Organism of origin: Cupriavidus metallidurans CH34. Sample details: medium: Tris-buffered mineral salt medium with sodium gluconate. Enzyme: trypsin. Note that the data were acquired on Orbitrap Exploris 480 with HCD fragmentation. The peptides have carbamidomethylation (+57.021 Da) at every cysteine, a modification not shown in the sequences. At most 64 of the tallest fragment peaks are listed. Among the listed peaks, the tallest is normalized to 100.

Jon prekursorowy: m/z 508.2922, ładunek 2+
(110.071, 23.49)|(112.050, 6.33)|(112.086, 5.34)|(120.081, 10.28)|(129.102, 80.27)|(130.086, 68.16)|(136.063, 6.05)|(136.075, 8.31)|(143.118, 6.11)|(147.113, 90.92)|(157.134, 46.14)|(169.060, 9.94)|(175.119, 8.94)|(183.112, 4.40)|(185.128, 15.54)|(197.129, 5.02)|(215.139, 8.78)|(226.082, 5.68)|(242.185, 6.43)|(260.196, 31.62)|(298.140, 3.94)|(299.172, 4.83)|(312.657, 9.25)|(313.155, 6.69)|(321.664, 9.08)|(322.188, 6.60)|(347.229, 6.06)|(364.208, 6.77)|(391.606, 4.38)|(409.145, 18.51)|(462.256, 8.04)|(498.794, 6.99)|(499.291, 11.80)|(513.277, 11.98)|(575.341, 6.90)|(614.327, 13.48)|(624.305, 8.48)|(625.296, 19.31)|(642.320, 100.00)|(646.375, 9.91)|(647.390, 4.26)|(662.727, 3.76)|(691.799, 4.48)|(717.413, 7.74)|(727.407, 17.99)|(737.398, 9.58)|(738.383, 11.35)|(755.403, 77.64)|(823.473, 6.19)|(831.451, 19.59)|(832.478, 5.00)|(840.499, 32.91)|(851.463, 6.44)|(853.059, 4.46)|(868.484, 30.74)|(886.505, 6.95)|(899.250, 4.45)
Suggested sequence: ALNAALDSIK (confident)
Precursor mass error: -1.1 ppm
Explained intensity: 44%
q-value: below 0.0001
Protein match: Histone-like bacterial DNA-binding protein (hupB, Q1LE15)
Position in protein: 24-33
Species: Cupriavidus metallidurans
Neutral mass: 1014.570 Da
Assignments:
y1-H2O: 129.102
y1-NH3: 130.086
y1: 147.113
a2: 157.134
b2: 185.128
y2-H2O: 242.185
y2: 260.196
b3: 299.172
y3: 347.229
y4: 462.256
p-H2O++: 499.291
y5: 575.341
y6: 646.375
y7: 717.413
b8-H2O: 738.383
y8: 831.451
b9-H2O: 851.463